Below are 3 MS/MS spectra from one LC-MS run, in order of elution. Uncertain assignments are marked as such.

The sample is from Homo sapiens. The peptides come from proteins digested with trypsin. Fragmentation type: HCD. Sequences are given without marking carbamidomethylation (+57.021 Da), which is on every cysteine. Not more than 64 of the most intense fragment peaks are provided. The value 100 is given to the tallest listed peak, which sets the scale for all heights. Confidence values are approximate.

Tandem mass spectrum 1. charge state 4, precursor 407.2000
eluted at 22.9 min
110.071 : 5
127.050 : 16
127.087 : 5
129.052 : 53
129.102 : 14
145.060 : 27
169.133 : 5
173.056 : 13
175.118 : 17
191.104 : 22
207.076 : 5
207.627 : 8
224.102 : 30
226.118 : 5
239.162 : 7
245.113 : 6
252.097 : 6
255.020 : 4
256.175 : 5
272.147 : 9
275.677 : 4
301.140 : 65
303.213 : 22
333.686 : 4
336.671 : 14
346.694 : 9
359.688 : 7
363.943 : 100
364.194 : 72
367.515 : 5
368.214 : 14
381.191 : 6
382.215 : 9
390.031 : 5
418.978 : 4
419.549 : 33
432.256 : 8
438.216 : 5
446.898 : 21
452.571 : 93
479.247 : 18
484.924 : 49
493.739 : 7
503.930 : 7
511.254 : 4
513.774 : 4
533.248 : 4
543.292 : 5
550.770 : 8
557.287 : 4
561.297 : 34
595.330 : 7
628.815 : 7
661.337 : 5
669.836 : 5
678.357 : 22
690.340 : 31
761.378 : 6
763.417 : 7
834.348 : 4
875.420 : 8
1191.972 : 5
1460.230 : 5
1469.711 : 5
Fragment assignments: 175.118 is y_1, 303.213 is y_2, 432.256 is y_3, 561.297 is y_4, 690.340 is y_5, 761.378 is y_6, 381.191 is y_6(2+), 875.420 is y_7, 438.216 is y_7(2+), 550.770 is y_9(2+), 367.515 is y_9(3+), 628.815 is y_10(2+), 419.549 is y_10(3+), 678.357 is y_11(2+), 452.571 is y_11(3+), 484.924 is y_12(3+), 363.943 is y_12(4+), 503.930 is y_13(3+), 173.056 is b_2, 207.627 is y_3-H2O(2+), 543.292 is y_4-H2O, 272.147 is y_4-H2O(2+), 336.671 is y_5-H2O(2+), 669.836 is y_11-NH3(2+), 252.097 is b_3-H2O, 145.060 is a_2, 226.118 is int. PQ, 256.175 is int. VR, 364.194 is y_12(4+) iso1
Plausible peptides: {"DGPVRPQNAEEEKR picked at isotope +1": "moderate", "DGPVRPQ[Deamidated]NAEEEKR": "very weak"}
A deamidated peptide is hard to tell from a heavier isotope of the unmodified one.

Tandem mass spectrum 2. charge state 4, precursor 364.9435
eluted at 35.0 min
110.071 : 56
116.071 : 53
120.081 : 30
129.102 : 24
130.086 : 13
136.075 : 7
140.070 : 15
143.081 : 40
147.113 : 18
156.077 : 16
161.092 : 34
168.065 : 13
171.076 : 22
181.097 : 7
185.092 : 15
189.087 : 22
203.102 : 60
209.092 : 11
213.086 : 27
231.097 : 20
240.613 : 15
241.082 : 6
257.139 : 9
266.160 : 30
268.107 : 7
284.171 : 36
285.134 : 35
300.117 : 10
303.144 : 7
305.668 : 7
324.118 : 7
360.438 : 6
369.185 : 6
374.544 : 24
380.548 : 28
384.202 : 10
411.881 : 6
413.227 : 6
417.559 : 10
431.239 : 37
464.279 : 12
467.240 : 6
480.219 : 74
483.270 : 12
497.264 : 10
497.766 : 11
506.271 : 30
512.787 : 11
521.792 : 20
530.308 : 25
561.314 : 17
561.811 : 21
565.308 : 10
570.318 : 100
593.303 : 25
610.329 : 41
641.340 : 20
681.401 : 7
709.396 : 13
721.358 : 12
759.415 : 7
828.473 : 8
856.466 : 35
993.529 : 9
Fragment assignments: 147.113 is y_1, 284.171 is y_2, 431.239 is y_3, 530.308 is y_4, 464.279 is y_7(2+), 521.792 is y_8(2+), 570.318 is y_9(2+), 380.548 is y_9(3+), 189.087 is b_2, 129.102 is y_1-H2O, 130.086 is y_1-NH3, 266.160 is y_2-H2O, 413.227 is y_3-H2O, 641.340 is y_5-NH3, 512.787 is y_8-H2O(2+), 561.314 is y_9-H2O(2+), 171.076 is b_2-H2O, 300.117 is b_3-H2O, 161.092 is a_2, 360.438 is p-H2O(4+), 185.092 is int. PD-CO, 203.102 is int. TE-CO, 213.086 is int. PD, 231.097 is int. TE, 257.139 is int. FH-CO, 285.134 is int. FH, 369.185 is int. PDR, 384.202 is int. VFH, 610.329 is int. PDRLQ, 709.396 is int. PDRLQV, 110.071 is immonium H, 120.081 is immonium F, 561.811 is y_9-H2O(2+) iso1
Plausible peptides: {"STEPDRLQVFHK": "very strong"}

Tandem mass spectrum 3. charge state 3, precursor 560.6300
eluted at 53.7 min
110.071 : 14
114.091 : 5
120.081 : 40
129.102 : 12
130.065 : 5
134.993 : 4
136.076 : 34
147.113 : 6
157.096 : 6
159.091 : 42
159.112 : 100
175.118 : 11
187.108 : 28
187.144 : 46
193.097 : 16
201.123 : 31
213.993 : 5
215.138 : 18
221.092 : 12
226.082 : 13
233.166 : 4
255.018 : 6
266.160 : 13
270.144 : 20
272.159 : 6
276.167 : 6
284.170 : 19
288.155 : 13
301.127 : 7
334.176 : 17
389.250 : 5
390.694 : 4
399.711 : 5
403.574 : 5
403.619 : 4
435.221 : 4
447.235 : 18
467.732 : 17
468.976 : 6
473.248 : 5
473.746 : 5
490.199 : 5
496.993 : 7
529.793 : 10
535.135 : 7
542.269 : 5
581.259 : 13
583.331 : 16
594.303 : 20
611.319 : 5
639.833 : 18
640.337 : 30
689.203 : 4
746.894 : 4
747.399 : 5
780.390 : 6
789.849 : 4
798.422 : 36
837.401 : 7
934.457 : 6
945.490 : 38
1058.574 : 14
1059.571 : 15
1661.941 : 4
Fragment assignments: 175.118 is y_1, 276.167 is y_2, 389.250 is y_3, 583.331 is y_5, 798.422 is y_7, 399.711 is y_7(2+), 945.490 is y_8, 473.248 is y_8(2+), 1058.574 is y_9, 529.793 is y_9(2+), 611.319 is y_10(2+), 639.833 is y_11(2+), 746.894 is y_13(2+), 187.108 is b_2, 288.155 is b_3, 270.144 is b_3-H2O, 159.112 is a_2, 187.144 is int. TL-CO, 193.097 is int. GY-CO, 201.123 is int. VT, 215.138 is int. TL, 221.092 is int. GY, 272.159 is int. TLG, 334.176 is int. LGY, 435.221 is int. TLGY, 110.071 is immonium H, 120.081 is immonium F, 136.076 is immonium Y, 473.746 is y_8(2+) iso1, 640.337 is y_11(2+) iso1, 747.399 is y_13(2+) iso1, 1059.571 is y_9 iso1
Plausible peptides: {"SVTLGYLFSQGHLTR picked at isotope +1": "strong"}